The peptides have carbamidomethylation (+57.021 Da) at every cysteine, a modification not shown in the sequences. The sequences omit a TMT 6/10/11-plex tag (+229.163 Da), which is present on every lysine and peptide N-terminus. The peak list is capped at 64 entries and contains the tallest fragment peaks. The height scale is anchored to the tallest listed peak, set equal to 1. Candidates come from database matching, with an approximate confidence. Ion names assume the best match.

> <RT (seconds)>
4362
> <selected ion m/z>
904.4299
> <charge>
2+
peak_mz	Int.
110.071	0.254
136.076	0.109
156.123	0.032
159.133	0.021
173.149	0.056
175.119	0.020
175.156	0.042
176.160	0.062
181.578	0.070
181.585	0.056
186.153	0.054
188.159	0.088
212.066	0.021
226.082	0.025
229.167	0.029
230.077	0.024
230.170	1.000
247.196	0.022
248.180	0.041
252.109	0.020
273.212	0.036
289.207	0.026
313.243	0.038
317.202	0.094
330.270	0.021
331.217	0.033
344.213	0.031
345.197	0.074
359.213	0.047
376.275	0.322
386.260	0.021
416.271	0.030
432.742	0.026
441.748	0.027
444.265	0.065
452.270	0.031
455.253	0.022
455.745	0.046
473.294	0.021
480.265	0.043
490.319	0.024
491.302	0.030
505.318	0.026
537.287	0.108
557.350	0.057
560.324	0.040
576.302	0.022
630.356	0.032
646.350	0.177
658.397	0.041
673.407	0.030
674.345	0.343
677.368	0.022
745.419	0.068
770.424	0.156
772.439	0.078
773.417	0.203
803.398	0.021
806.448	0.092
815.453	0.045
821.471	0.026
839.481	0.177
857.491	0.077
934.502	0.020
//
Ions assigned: {"110.071": "H immonium", "136.076": "Y immonium", "230.170": "tag ion", "289.207": "a1", "317.202": "b1", "376.275": "y1", "452.270": "a2", "473.294": "y2-H2O", "480.265": "b2", "491.302": "y2", "537.287": "b3", "560.324": "y3-H3PO4", "646.350": "a4", "673.407": "y4-H3PO4", "674.345": "b4", "745.419": "a5", "773.417": "b5"}
Putative peptide: SYGHVPS[+79.9663]IS[+79.9663]DK
Est. probability: 90%
Other candidates: none
Mods: phosphorylation on S7 and phosphorylation on S9; Calculated monoisotopic mass: 1806.8360 Da; Mass error: +5.1 ppm; Intensity explained: 58%; Backbone bonds with an ion: 7 of 10; Protein: Uncharacterized protein (PF3D7_1136700.1, Q8IHZ7); Precursor neutral mass: 1806.845 Da

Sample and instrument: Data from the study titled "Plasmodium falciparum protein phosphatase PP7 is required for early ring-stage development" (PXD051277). Material from Plasmodium falciparum 3D7 was analysed. The study examines the role of the calcium-dependent phosphatase PP7 in asexual blood-stage Plasmodium falciparum using a rapamycin-inducible DiCre gene disruption line. Schizonts from vehicle (DMSO) and rapamycin-treated PP7-HA:loxP parasites (five replicates each) were pooled into one TMT10plex set for phosphoproteomics, so each run mixes both conditions. Cleaved with trypsin. Which instrument and fragmentation? Orbitrap Eclipse and HCD.